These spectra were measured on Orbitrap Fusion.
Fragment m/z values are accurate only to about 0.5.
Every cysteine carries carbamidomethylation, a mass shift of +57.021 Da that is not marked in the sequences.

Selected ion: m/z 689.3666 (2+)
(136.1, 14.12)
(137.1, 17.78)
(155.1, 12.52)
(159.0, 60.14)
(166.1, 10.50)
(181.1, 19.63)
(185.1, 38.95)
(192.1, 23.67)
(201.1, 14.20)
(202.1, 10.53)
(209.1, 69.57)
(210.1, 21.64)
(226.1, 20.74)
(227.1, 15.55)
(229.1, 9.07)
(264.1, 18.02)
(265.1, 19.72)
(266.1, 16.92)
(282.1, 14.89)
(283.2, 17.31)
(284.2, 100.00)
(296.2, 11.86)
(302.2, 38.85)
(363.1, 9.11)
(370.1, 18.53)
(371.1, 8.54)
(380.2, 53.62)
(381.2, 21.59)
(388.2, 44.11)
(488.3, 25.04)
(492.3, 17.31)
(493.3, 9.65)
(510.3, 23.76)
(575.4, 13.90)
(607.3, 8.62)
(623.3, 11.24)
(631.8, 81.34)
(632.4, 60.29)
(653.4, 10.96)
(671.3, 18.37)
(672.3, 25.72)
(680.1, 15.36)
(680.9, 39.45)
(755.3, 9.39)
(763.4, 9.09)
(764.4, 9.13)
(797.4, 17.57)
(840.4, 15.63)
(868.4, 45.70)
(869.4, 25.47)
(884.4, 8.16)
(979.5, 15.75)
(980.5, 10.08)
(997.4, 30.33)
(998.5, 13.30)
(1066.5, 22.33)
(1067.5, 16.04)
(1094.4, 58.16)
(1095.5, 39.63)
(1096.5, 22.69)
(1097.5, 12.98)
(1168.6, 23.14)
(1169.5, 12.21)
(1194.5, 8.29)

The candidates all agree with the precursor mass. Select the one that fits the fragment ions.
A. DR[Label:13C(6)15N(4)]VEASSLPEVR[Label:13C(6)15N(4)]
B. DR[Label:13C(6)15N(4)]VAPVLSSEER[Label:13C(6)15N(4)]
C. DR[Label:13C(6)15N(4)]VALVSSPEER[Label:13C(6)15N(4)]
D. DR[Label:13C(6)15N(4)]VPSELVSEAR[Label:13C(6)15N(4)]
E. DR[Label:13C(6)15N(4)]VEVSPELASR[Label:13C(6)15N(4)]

Option A, DR[Label:13C(6)15N(4)]VEASSLPEVR[Label:13C(6)15N(4)]. Count the b and y ions that match: 13 for A, 6 for B, 6 for C, 6 for D and 8 for E.

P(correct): 0.99
Labelled peaks: y1 185.1; b2-18 264.1; b2-17 265.1; b2 282.1; y2 284.2; b3-18 363.1; b3 381.2; y4-18 or b4-18 492.3; y4 or b4 510.3; y5 623.3; y11^2+ 631.8; b7 755.3; y7 797.4; y8 868.4; y8 iso1 869.4; y9-18 979.5; y9 997.4; y9 iso1 998.5; b10 1094.4; b10 iso1 1095.5